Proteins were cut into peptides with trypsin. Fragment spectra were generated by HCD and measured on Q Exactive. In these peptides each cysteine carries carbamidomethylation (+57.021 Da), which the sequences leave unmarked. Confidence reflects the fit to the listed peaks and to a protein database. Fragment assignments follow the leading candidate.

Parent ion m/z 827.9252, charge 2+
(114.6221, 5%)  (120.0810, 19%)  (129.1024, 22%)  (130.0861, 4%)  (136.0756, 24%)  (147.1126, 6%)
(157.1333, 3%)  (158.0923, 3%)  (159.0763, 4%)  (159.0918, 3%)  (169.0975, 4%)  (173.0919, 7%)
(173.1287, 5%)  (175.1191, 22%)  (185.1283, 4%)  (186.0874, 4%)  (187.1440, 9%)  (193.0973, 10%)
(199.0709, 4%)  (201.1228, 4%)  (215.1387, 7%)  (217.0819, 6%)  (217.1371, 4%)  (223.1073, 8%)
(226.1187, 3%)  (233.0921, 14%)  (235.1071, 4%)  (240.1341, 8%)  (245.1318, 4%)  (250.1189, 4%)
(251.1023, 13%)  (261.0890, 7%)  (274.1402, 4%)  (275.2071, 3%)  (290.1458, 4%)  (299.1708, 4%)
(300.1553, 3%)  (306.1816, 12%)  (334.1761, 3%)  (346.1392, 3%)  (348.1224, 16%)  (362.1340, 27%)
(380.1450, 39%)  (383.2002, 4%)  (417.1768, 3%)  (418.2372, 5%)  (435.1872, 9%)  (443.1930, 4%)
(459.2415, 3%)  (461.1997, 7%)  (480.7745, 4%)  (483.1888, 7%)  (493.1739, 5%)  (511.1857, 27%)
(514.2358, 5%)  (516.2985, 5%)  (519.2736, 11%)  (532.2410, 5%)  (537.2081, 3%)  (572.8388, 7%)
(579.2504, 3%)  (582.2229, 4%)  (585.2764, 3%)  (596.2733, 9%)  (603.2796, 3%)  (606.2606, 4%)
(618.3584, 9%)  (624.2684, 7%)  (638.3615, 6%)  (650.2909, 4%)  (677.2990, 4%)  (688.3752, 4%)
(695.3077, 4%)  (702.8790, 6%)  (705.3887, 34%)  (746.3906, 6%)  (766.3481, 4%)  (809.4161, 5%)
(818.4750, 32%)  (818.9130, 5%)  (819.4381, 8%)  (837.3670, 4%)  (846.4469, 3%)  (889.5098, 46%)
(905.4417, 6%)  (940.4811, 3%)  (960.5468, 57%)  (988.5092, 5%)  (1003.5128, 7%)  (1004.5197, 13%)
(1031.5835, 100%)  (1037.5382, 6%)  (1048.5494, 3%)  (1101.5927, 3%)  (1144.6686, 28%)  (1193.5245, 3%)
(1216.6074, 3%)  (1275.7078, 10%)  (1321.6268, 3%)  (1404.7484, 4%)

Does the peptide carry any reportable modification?
None to report.

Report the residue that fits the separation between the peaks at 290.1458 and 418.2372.
The separation is 128.0914, consistent with lysine (K) at residue mass 128.0950.

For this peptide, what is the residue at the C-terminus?
R (arginine).

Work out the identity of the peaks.
175.1191: y1 +R
290.1458: y2 +D
418.2372: y3 +K
618.3584: y5 +SL
705.3887: y6 +S
818.4750: y7 +I
889.5098: y8 +A
960.5468: y9 +A
480.7745: y9++
1031.5835: y10 +A
516.2985: y10++
1144.6686: y11 +I
572.8388: y11++
1275.7078: y12 +M
638.3615: y12++
1404.7484: y13 +E
702.8790: y13++
746.3906: y14++ +S
251.1023: b2 +YS
380.1450: b3 +E
511.1857: b4 +M
624.2684: b5 +I
695.3077: b6 +A
766.3481: b7 +A
158.0923: y1-NH3
233.0921: b2-H2O
362.1340: b3-H2O
493.1739: b4-H2O
606.2606: b5-H2O
677.2990: b6-H2O
223.1073: a2
483.1888: a4
596.2733: a5
818.9130: prec-H2O++
157.1333: internal IA-CO
173.1287: internal IS-CO
185.1283: internal IA
199.0709: internal SE-H2O
201.1228: internal IS
217.0819: internal SE
217.1371: internal MI-CO
245.1318: internal MI
261.0890: internal EM
348.1224: internal SEM
136.0756: immonium Y

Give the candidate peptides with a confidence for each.
- YSEMIAAAISSLKDR - almost certain, 99%